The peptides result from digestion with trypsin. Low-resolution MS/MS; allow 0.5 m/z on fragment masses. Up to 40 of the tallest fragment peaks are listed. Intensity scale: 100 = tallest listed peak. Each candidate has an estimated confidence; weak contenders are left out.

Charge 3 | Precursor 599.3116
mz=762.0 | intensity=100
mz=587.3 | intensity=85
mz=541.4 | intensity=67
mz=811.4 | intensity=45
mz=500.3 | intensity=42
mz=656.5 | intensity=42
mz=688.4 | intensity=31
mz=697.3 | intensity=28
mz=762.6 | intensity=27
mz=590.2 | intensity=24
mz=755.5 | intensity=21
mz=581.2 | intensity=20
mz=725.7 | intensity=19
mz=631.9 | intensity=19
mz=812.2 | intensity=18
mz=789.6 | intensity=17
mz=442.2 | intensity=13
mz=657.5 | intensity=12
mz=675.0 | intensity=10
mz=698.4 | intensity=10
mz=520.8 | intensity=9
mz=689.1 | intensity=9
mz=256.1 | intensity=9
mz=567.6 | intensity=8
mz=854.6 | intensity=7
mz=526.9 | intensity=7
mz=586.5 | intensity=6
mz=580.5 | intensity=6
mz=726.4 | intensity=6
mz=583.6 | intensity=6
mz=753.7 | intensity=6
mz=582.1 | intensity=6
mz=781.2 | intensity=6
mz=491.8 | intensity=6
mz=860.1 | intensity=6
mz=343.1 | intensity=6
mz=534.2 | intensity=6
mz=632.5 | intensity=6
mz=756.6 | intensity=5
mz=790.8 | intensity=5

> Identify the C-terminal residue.
It is lysine (K).

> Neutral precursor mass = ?
Applying (m/z − 1.00728) × 3 yields 1794.913 Da.

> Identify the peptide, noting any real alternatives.
SSVFLENSAKDEITGAK (very likely)

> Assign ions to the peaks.
567.6,y11^2
631.9,y12^2 +E
688.4,y13^2 +L
762.0,y14^2 +F
811.4,y15^2 +V
541.4,y15^3
534.2,b5
590.2,b11^2
256.1,b3-H2O